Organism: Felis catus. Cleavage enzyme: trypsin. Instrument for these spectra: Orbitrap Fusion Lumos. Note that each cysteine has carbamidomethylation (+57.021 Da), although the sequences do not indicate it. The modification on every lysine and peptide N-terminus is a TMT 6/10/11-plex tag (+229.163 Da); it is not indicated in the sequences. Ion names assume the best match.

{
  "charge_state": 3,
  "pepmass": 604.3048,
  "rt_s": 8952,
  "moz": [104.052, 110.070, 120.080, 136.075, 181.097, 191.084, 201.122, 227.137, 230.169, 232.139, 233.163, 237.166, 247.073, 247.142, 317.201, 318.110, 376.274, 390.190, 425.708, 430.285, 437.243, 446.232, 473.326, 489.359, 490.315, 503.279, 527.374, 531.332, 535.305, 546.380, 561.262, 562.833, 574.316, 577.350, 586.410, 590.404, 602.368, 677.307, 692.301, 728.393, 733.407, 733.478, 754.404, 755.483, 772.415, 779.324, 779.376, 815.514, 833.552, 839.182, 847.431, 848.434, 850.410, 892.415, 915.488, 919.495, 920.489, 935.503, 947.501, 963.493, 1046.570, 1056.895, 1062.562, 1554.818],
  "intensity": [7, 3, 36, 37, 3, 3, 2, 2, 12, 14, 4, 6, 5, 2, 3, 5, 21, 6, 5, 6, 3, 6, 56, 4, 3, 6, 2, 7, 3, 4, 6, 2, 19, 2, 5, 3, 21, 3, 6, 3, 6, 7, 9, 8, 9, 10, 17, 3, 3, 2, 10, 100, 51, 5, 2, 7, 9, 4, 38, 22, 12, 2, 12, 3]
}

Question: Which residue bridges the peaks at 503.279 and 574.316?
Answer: Measured gap 71.037 versus residue mass 71.037: a match to alanine (A).

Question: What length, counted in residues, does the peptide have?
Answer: It contains 14 residues.

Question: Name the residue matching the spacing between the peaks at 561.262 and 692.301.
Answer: Measured gap 131.039 versus residue mass 131.040: a match to methionine (M).

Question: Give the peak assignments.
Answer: 120.080 = F immonium, 574.316 = b3, 232.139 = y2, 230.169 = intact tag, 779.324 = y7, 772.415 = b5, 754.404 = b5-H2O, 104.052 = M immonium, 503.279 = b2, 446.232 = y4, 692.301 = y6, 561.262 = y5, 892.415 = y8, 317.201 = b1

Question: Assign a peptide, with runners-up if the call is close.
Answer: SWAPTFLSMDVDGR (99%)

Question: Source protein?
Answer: Aminotransferase class I/classII large domain-containing protein (AADAT, A0ABI7WUK7), residues 241 to 254.